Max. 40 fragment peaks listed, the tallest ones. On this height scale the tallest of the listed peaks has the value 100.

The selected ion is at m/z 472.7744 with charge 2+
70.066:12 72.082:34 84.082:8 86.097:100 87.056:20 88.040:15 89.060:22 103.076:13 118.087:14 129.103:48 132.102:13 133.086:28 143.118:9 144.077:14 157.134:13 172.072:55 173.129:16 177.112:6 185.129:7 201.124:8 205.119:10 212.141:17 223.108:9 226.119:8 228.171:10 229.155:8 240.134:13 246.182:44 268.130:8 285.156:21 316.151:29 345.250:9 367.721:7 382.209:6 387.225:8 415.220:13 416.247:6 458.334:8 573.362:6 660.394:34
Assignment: NGISDLVKV
Probability correct: 99%
Modified residues: none; Chemical formula: C41H73N11O14; Matched intensity: 65%; Backbone bonds with an ion: 7 of 8; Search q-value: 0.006; From protein: L-lactate dehydrogenase A chain (LDHA, P00338); Residues: 298-306; Taxon: Homo sapiens; Precursor neutral mass: 943.534 Da; Order not fixed by the main ion series: N1-G2
Annotation: imm(V) 72.08, imm(K-NH3) 84.08, imm(L/I) 86.10, a1 87.06, imm(D) 88.04, y1 118.09, a2 144.08, b2 172.07, internal-IS-CO 173.13, internal-IS 201.12, y2-H2O 228.17, y2-NH3 229.16, y2 246.18, b3-NH3 268.13, b3 285.16, internal-ISD 316.15, y3 345.25, internal-SDLV 415.22, y4 458.33, y5 573.36, y6 660.39

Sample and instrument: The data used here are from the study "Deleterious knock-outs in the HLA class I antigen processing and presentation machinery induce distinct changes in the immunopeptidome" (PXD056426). Origin (species): Homo sapiens. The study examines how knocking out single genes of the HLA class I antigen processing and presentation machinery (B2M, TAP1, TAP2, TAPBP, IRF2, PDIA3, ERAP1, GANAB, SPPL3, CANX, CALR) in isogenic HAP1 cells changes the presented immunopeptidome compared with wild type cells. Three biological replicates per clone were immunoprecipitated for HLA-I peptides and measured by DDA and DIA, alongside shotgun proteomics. Experimental condition: strain: HAP1; material: cultured cells; extract: HLA class I immunopeptides (W6/32 immunoprecipitation). Enzyme: none (no digestion step). The mass spectrometer used was Q Exactive HF, with HCD as the fragmentation method.